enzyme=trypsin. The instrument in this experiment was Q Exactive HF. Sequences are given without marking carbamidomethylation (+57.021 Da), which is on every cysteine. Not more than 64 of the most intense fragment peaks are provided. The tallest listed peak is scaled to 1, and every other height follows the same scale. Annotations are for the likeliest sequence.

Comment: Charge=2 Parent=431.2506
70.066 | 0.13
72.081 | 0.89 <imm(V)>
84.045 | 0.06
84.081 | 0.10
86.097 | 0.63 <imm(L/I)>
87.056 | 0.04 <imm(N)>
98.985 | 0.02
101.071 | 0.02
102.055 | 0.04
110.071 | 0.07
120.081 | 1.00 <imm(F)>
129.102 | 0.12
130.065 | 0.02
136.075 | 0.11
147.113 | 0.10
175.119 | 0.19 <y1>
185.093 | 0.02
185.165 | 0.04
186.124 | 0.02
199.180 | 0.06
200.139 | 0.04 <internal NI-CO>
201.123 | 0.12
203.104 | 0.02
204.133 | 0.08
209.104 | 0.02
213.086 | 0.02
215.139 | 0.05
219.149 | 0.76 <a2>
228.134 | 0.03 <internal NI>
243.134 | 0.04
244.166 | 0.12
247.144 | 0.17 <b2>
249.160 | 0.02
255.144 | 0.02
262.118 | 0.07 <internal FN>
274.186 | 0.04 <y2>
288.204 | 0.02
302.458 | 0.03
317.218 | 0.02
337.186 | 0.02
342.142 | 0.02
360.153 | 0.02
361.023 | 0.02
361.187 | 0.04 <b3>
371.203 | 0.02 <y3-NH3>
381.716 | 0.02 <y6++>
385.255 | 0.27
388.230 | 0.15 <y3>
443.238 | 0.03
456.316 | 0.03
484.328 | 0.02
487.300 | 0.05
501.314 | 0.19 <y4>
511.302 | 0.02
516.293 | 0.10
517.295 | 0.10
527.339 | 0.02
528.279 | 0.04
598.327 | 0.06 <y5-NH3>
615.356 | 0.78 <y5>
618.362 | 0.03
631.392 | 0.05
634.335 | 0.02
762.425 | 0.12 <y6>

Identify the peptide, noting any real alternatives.
1) VFNINVR [99%]

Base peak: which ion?
Peak m/z 120.081 -> imm(F): the immonium ion of phenylalanine.

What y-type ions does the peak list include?
y1, y2, y3, y4, y5 and y6.

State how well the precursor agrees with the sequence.
Theory gives m/z 431.2507; the error is then -0.2 ppm.

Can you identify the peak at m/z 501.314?
The peak at m/z 501.314 is the ion y4, which here means the last 4 residues (INVR), charge 1+.